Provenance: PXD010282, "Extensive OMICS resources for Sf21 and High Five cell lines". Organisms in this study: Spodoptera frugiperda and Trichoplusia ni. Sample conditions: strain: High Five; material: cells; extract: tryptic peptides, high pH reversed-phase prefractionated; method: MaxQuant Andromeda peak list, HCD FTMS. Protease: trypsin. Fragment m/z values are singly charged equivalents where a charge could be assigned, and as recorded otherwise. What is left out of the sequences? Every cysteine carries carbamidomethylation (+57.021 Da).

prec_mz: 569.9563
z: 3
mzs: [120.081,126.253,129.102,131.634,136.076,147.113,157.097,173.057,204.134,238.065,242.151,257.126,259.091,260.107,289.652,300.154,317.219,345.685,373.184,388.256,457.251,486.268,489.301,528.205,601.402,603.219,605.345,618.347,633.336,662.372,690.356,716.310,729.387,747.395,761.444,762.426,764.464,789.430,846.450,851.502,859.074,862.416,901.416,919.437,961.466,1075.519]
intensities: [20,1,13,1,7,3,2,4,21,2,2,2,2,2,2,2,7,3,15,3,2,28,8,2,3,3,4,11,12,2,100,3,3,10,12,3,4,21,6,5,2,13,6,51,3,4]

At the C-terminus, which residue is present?
Lysine, K.

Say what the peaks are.
147.113 -> y1 +K, 204.134 -> y2 +G, 317.219 -> y3 +I, 388.256 -> y4 +A, 489.301 -> y5 +T, 618.347 -> y6 +E, 747.395 -> y7 +E, 862.416 -> y8 +D, 919.437 -> y9 +G, 1075.519 -> y11 +GV, 373.184 -> b3 +RTD, 486.268 -> b4 +I, 633.336 -> b5 +F, 690.356 -> b6 +G, 345.685 -> b6(2+), 789.430 -> b7 +V, 846.450 -> b8 +G, 961.466 -> b9 +D, 129.102 -> y1-H2O, 729.387 -> y7-H2O, 605.345 -> a5, 157.097 -> internal GV, 173.057 -> internal GD, 242.151 -> internal AIG, 259.091 -> internal EE, 120.081 -> imm. F

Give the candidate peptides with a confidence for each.
RTDIFGVGDEETAIGK (confident)

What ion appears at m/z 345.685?
m/z 345.685: b6(2+), the first 6 residues (RTDIFG), charge 2+.

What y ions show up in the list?
y1, y2, y3, y4, y5, y6, y7, y8, y9 and y11.